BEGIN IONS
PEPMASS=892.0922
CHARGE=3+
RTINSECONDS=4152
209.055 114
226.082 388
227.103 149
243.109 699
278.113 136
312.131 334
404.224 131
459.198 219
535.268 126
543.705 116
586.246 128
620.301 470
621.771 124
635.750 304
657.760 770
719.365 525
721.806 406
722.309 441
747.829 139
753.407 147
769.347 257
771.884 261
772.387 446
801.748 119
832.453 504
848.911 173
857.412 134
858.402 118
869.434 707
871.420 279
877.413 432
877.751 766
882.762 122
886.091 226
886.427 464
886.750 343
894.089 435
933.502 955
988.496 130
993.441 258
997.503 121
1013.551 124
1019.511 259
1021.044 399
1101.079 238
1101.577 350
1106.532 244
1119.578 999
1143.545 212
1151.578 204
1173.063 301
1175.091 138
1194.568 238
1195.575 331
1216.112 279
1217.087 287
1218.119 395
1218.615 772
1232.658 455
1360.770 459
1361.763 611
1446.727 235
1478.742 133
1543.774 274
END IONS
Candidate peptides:
#1 NQSFC(cam)PTVNLDKLWTLVSEQTR with a calcium ion in place of two protons (+37.947 Da); the site is not settled - 0.90
Neutral mass: 2673.255 Da
Explained peaks:
226.082	b2-NH3
243.109	b2
312.131	b3-H2O
404.224	y3
459.198	b4-H2O
620.301	y5
719.365	y6
721.806	b12^2
722.309	b12^2 13C
769.347	b13-H2O^2
832.453	y7
886.091	p-H2O^3
886.427	p-NH3^3
933.502	y8
1019.511	y17^2
1101.577	y9-H2O
1119.578	y9
1173.063	y19^2
1232.658	y10
1360.770	y11
1361.763	y11 13C

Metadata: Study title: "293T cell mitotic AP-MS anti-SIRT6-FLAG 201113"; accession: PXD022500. Sample origin: Homo sapiens. The sample: strain: HEK293T; material: cells; treatment: paclitaxel (mitotic arrest); time: mitosis; medium: DMEM with 10% fetal bovine serum; extract: anti-FLAG immunoprecipitation, in-gel digest. The proteins had been digested by trypsin. The fragmentation method was HCD, and the measurements were made on Q Exactive HF.